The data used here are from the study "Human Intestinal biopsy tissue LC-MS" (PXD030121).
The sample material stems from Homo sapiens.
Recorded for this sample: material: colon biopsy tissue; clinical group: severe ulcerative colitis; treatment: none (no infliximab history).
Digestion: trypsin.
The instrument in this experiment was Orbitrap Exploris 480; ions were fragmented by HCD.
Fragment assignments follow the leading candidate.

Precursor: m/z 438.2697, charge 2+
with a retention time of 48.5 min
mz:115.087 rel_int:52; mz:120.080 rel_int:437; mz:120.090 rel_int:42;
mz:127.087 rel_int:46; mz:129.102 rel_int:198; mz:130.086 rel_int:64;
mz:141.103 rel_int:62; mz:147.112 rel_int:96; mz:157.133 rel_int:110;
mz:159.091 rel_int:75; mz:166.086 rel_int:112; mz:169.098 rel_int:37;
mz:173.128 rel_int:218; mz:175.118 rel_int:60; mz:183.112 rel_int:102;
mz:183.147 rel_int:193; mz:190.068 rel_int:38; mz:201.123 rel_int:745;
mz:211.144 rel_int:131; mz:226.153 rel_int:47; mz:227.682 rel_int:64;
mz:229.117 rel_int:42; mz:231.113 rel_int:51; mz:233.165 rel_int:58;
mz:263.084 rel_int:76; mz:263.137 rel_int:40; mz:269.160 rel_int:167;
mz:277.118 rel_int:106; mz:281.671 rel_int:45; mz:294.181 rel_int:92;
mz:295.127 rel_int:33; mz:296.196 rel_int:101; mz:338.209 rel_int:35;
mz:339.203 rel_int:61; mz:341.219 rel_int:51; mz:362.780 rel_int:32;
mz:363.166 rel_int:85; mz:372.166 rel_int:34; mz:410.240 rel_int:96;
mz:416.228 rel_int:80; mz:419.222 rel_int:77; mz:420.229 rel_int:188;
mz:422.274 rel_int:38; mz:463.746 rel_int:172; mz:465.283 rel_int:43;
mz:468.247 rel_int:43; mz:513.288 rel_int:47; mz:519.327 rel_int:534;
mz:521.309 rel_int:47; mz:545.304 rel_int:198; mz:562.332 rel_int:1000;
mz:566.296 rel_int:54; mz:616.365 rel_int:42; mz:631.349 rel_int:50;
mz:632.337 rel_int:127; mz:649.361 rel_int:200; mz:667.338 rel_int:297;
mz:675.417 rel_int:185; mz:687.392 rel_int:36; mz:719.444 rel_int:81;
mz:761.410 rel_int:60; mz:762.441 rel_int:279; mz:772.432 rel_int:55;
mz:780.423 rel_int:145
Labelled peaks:
m/z 147.112: y1+
m/z 294.181: y2+
m/z 465.283: y3+
m/z 562.332: y4+
m/z 281.671: y4++
m/z 675.417: y5+
m/z 338.209: y5++
m/z 762.441: y6+
m/z 201.123: b2+
m/z 129.102: y1-H2O+
m/z 130.086: y1-NH3+
m/z 545.304: y4-NH3+
m/z 183.112: b2-H2O+
m/z 296.196: b3-H2O+
m/z 173.128: a2+
m/z 183.147: int IP-CO
m/z 211.144: int IP
m/z 269.160: int PK[Carbamyl]
m/z 416.228: int PK[Carbamyl]F
m/z 120.080: F immonium
Leading candidate: LSIPK[Carbamyl]FK (probable)
Molecular formula: C42H70N10O10
Calculated monoisotopic mass: 874.5276 Da
Precursor error: -3.2 ppm
Bond coverage: 6 of 6
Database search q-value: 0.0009
From protein: Serpin B5 (SERPINB5, P36952)
Location: 271-277
Neutral mass: 874.525 Da